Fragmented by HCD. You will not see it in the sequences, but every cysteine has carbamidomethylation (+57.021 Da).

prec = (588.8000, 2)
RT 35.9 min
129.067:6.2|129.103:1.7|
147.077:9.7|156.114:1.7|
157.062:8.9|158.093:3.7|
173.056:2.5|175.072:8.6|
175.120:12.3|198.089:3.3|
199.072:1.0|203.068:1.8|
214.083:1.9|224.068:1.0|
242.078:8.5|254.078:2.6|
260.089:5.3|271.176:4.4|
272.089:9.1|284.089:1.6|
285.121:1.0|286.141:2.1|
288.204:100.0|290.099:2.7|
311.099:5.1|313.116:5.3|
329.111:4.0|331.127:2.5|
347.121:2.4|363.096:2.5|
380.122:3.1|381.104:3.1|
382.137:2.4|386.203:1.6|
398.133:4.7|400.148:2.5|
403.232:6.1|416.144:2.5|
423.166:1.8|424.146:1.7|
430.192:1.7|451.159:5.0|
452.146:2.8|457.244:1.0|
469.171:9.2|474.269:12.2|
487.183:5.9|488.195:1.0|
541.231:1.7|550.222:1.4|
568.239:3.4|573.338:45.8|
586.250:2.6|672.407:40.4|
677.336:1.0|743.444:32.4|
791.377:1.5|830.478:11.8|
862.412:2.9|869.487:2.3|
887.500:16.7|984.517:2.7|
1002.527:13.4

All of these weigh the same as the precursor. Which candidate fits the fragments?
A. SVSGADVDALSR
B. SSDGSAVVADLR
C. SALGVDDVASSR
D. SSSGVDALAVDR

The peptide is SSDGSAVVADLR (B). Match counts for b and y ions: 1 for A, 13 for B, 1 for C and 4 for D.

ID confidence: firm
Labelled peaks: 147.077 (a2), 157.062 (b2-H2O), 158.093 (y1-NH3), 173.056 (internal-DG), 175.072 (b2), 175.120 (y1), 203.068 (internal-SD), 242.078 (internal-SDG-H2O), 260.089 (internal-SDG), 271.176 (y2-NH3), 272.089 (b3-H2O), 286.141 (internal-VAD), 288.204 (y2), 290.099 (b3), 329.111 (b4-H2O), 331.127 (internal-DGSA), 347.121 (b4), 386.203 (y3-NH3), 403.232 (y3), 416.144 (b5-H2O), 457.244 (y4-NH3), 474.269 (y4), 487.183 (b6-H2O), 573.338 (y5), 586.250 (b7-H2O), 672.407 (y6), 743.444 (y7), 830.478 (y8), 869.487 (y9-H2O), 887.500 (y9), 984.517 (y10-H2O), 1002.527 (y10)